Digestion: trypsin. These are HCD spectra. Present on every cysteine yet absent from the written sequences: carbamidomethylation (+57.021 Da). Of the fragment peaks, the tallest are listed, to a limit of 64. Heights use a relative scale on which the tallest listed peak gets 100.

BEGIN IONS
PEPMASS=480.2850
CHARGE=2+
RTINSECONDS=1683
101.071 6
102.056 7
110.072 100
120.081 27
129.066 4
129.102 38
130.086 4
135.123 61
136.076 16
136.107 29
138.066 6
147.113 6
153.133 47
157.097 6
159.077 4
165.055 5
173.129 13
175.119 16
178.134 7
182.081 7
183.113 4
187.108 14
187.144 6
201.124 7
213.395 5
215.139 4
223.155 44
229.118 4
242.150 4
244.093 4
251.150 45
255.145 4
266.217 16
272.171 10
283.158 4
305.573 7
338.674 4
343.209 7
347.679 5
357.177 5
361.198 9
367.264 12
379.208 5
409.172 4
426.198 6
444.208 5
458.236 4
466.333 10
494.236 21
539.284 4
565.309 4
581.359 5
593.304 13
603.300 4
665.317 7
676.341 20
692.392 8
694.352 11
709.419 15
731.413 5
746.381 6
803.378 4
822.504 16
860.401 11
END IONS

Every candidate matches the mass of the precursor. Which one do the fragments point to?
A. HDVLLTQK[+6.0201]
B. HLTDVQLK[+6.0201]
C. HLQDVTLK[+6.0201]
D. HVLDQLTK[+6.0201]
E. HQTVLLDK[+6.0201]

The answer is HLQDVTLK[+6.0201], option C. Matched ions (b and y): 2 for A, 7 for B, 13 for C, 4 for D and 2 for E.

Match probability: 0.99
Peaks accounted for:
  101.071 Imm-Q
  110.072 Imm-H
  135.123 y1-H2O
  136.107 y1-NH3
  153.133 y1
  173.129 internal-VT-CO
  183.113 internal-VT-H2O
  187.144 internal-TL-CO
  201.124 internal-VT
  215.139 internal-TL
  223.155 a2
  242.150 internal-LQ
  244.093 internal-QD
  251.150 b2
  266.217 y2
  338.674 b6-H2O^2+
  347.679 b6^2+
  357.177 internal-LQD
  361.198 b3-H2O
  367.264 y3
  379.208 b3
  444.208 internal-QDVT
  466.333 y4
  494.236 b4
  565.309 a5
  581.359 y5
  593.304 b5
  676.341 b6-H2O
  692.392 y6-NH3
  694.352 b6
  709.419 y6
  822.504 y7